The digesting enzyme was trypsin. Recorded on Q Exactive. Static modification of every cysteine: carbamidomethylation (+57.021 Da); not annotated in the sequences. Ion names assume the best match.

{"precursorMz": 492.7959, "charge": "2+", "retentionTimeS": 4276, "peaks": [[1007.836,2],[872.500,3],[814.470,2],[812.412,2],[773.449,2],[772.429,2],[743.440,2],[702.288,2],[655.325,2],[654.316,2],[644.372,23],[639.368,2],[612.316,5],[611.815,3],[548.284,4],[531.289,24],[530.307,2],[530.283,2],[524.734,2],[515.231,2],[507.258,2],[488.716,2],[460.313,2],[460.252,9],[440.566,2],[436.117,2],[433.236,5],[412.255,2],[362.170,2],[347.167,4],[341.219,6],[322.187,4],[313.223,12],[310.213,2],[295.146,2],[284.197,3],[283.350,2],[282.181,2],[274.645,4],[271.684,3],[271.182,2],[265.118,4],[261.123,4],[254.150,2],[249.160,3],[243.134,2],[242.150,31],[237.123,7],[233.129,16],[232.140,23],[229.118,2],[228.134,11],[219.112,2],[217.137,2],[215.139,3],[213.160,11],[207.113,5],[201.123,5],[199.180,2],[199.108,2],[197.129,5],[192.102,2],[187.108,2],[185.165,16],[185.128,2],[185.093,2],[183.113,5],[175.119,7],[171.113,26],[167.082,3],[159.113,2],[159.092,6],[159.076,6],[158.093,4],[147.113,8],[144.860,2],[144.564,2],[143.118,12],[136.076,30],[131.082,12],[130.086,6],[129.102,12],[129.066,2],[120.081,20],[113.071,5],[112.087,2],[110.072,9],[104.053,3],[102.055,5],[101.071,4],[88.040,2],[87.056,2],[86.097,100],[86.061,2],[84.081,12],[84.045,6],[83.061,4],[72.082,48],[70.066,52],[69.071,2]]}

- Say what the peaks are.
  {"86.097": "Imm-L/I", "72.082": "Imm-V", "242.150": "b3", "171.113": "b2", "531.289": "y5", "644.372": "y6", "232.140": "y2", "185.165": "VL-CO internal", "143.118": "a2", "313.223": "a4", "213.160": "VL internal", "228.134": "GAV internal", "460.252": "y4", "175.119": "y1", "341.219": "b4", "201.123": "LN(deam)-CO internal", "101.071": "GA-CO internal", "347.167": "y3", "158.093": "y1-NH3", "284.197": "AVL internal", "814.470": "y8", "229.118": "LN(deam) internal", "185.128": "LA internal", "743.440": "y7", "129.066": "GA internal", "112.087": "Imm-R-NH3"}

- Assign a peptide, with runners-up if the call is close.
  1) LGAVLALN(deam)GR (confidence 99%)

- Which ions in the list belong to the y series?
  y1, y2, y3, y4, y5, y6, y7 and y8.

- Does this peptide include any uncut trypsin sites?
  Zero missed sites.

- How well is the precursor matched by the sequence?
  We calculate m/z 492.7955, so the error is +0.9 ppm.